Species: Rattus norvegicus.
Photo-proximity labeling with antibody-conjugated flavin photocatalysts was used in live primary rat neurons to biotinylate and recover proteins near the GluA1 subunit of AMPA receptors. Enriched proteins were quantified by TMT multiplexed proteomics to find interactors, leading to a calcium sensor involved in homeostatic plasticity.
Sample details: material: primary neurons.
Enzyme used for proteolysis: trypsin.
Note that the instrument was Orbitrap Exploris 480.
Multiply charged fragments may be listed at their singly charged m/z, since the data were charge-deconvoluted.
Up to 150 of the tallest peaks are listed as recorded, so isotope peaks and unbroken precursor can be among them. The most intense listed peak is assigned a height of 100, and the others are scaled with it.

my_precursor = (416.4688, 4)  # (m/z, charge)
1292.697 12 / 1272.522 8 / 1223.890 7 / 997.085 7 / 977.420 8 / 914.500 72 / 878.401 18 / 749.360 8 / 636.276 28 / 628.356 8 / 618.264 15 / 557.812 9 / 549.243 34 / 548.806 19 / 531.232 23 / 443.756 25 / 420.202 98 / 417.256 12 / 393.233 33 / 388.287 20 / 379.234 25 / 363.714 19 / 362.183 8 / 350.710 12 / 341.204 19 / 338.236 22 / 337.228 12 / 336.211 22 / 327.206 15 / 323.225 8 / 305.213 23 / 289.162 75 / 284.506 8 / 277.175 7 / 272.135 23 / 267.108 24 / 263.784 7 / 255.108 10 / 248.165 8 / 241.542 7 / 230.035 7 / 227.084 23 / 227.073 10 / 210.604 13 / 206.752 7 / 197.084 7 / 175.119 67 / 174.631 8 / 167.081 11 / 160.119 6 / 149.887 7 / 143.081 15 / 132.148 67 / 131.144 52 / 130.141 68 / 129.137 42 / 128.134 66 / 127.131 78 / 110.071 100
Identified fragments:
  175.119 y1
  289.162 y2
  420.202 y3
  210.604 y3^2+
  549.243 y4
  636.276 y5
  749.360 y6
  878.401 y7
  393.233 b4^2+
  914.500 b5
  557.812 b7^2+
  272.135 y2-NH3
  531.232 y4-H2O
  618.264 y5-H2O
  548.806 b7-H2O^2+
  267.108 int. HE
  110.071 imm. H
  305.213 intact tag
  127.131 reporter ion
  128.134 reporter ion
  129.137 reporter ion
  130.141 reporter ion
  131.144 reporter ion
  132.148 reporter ion
Rank 1: NTK[+304.2071]HEISEMNR
Estimated probability: 0.99
Formula: C62[13C]7H116N20[15N]2O23S
Calculated monoisotopic mass: 1661.8480 Da
Precursor mass error: -1.1 ppm
Backbone bonds with an ion: 7 of 10
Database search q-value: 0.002
Measured neutral mass: 1661.846 Da